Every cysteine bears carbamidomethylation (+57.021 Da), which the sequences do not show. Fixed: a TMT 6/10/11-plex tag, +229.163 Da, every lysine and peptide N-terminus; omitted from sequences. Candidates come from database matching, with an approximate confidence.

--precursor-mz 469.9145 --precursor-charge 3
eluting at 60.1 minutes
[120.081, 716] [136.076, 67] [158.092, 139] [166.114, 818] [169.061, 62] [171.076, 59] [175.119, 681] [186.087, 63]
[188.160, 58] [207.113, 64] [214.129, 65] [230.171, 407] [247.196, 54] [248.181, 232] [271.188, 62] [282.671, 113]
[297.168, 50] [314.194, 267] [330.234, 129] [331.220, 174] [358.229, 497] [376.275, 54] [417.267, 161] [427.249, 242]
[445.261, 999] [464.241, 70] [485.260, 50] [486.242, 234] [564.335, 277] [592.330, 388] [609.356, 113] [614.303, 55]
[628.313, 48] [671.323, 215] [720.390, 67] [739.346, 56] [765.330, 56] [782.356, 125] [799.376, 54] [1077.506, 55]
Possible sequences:
- QSFQGQGDRR: 0.99
Modified residues: only the fixed ones
Matched intensity: 83%
Protein: Glucose-fructose oxidoreductase domain-containing protein 2 (GFOD2, Q3B7J2)
Species: Homo sapiens
Observed mass: 1406.722 Da
Peaks accounted for:
mz,ion
175.119,y1
331.220,y2
166.114,y2^2
358.229,b1
445.261,b2
592.330,b3
720.390,b4
158.092,y1-NH3
314.194,y2-NH3
485.260,y4-H2O
486.242,y4-NH3
614.303,y5-NH3
671.323,y6-NH3
799.376,y7-NH3
427.249,b2-H2O
330.234,a1
417.267,a2
564.335,a3
464.241,prec-NH3^3
186.087,QG internal
120.081,imm(F)
230.171,whole tag

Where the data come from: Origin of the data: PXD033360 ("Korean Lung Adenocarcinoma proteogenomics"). The sample was taken from Homo sapiens. Recorded for this sample: material: lung tissue; clinical group: never-smoker lung adenocarcinoma without EGFR or ALK alteration; extract: tryptic peptides, high-pH reversed-phase fraction, global proteome; fraction: 4. Digested with trypsin. Recorded with HCD fragmentation (instrument: Q Exactive).